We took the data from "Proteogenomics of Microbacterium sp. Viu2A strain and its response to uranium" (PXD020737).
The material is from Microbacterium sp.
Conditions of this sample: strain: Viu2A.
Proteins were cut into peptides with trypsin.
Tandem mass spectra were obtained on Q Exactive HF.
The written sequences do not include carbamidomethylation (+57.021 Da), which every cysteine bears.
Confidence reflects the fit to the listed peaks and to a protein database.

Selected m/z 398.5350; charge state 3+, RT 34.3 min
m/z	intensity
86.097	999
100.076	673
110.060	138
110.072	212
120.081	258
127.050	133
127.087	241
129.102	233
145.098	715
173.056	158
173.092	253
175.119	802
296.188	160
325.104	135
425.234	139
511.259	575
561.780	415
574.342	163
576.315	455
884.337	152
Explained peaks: 86.097 L/I immonium, 120.081 F immonium, 145.098 a2+, 173.056 int GD, 173.092 b2+, 175.119 y1+, 296.188 y4++, 425.234 y6++, 511.259 y8++, 561.780 y9++, 574.342 y4-NH3+
Interpretation: ATGDEEFLRR
How sure: 0.99
Modified residues: none
Chemical formula: C50H80N16O18
Precursor mass error: -0.4 ppm
Intensity explained: 66%
Measured neutral mass: 1192.583 Da
Residues whose order the peaks leave open: G3-D4, F7-R9